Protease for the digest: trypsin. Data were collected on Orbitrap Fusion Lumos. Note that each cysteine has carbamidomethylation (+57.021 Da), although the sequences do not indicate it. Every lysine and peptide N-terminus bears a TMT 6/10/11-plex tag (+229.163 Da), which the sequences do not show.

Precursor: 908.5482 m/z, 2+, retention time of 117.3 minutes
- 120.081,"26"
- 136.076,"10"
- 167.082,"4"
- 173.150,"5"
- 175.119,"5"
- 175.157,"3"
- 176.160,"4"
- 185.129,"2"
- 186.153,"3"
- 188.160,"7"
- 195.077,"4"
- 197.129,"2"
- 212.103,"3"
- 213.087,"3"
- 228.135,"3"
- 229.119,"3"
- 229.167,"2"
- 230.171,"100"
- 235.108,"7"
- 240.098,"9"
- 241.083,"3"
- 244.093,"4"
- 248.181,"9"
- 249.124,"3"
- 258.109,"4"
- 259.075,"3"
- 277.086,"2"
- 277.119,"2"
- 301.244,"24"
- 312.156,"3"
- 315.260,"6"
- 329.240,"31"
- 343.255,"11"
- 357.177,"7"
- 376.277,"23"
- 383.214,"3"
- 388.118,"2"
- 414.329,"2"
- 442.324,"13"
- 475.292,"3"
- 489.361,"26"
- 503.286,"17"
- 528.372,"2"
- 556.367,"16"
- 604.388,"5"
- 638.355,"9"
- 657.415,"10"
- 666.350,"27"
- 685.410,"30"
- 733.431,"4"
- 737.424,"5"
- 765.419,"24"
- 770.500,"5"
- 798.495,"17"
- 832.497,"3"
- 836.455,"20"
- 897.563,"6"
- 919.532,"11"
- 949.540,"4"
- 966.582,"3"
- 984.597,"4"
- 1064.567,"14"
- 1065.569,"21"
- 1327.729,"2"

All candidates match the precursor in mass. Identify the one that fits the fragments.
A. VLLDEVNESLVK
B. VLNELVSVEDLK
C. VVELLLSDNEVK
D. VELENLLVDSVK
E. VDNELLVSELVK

Answer: B (VLNELVSVEDLK). Matches (b and y ions) = 3 for A, 14 for B, 3 for C, 2 for D and 2 for E.

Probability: 99%
Peak labels: cleaved tag at 230.17; b(1) at 329.24; b(4) at 685.41; y(2) at 489.36; a(1) at 301.24; y(1) at 376.28; b(5) at 798.50; b(3) at 556.37; b(2) at 442.32; y(6) at 919.53; a(4) at 657.42; internal-LNE at 357.18; b(6) at 897.56; y(3) at 604.39; a(5) at 770.50; y(4) at 733.43; b(7) at 984.60; b(7)-18 at 966.58; y(5) at 832.50; a(2) at 414.33; b(10) at 1327.73; a(3) at 528.37